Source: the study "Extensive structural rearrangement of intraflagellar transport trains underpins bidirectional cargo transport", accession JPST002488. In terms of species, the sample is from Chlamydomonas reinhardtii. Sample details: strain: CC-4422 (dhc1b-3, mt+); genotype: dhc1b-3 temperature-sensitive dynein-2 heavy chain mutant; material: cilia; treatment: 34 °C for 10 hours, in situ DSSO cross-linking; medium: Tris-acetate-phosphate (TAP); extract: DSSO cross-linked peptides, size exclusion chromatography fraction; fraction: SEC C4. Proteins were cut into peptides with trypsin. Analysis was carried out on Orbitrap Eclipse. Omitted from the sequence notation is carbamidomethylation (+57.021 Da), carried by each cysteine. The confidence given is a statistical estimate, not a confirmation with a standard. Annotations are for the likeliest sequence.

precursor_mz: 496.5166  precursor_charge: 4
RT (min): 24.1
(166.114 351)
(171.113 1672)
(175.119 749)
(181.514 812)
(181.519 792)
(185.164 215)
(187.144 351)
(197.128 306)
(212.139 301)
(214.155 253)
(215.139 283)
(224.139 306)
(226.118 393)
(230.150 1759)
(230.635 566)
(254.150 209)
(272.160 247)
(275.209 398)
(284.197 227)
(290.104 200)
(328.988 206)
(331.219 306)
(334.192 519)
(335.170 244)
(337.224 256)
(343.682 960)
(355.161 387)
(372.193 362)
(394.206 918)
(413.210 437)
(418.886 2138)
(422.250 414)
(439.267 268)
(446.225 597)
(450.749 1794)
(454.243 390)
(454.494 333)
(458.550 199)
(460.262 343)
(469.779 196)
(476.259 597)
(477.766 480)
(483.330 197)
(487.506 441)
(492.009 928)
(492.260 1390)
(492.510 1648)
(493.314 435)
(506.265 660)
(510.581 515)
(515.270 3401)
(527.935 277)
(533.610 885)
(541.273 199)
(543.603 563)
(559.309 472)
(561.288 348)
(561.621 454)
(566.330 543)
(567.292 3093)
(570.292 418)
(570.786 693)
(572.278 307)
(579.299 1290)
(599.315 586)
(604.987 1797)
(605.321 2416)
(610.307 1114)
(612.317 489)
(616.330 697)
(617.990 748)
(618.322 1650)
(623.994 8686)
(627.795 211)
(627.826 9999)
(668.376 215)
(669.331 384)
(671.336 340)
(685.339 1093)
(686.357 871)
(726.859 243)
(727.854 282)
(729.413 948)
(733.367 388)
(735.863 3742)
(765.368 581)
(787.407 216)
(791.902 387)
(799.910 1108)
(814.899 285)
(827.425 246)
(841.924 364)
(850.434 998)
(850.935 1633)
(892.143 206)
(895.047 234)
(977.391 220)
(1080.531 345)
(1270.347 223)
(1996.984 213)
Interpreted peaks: y1 (175.119) | y2 (331.219) | y2^2+ (166.114) | y3 (460.262) | y3^2+ (230.635) | y5 (686.357) | y5^2+ (343.682) | y6 (787.407) | y6^2+ (394.206) | y7^2+ (450.749) | y8^2+ (515.270) | y9^2+ (579.299) | y10^2+ (627.826) | y10^3+ (418.886) | y11^2+ (685.339) | y12^2+ (735.863) | y13^2+ (799.910) | y13^3+ (533.610) | y14^2+ (850.434) | y14^3+ (567.292) | y15^3+ (604.987) | y16^3+ (623.994) | b2 (171.113) | b3 (284.197) | b7 (729.413) | b9^2+ (477.766) | y4-NH3 (572.278) | y5-NH3 (669.331) | y5-NH3^2+ (335.170) | y8-H2O^2+ (506.265) | y9-H2O^2+ (570.292) | y9-NH3^2+ (570.786) | y12-H2O^2+ (726.859) | y14-NH3^2+ (841.924) | parent-NH3^4+ (492.260) | int. IT-CO (187.144) | int. IT-H2O (197.128) | int. TK-H2O (212.139) | int. IT (215.139) | int. PQ (226.118) | int. TK (230.150) | int. GIT-H2O (254.150) | int. GIT (272.160) | int. PQE (355.161) | int. TKTD (446.225) | parent-NH3^4+ 13C (492.510) | y15^3+ 13C (605.321) | y14^2+ 13C (850.935)
Proposed sequence: LGITKTDPQELTPEERR (prob. 0.99)
Mods: none | Formula: C84H143N25O30 | Theoretical neutral mass: 1982.0433 Da | Bond coverage: 15 of 16 | Protein: Formate--tetrahydrofolate ligase (CHLRE_13g566000v5, A0A2K3CZE0) | Location: 201-217 | Taxon: Chlamydomonas reinhardtii | Observed mass: 1982.037 Da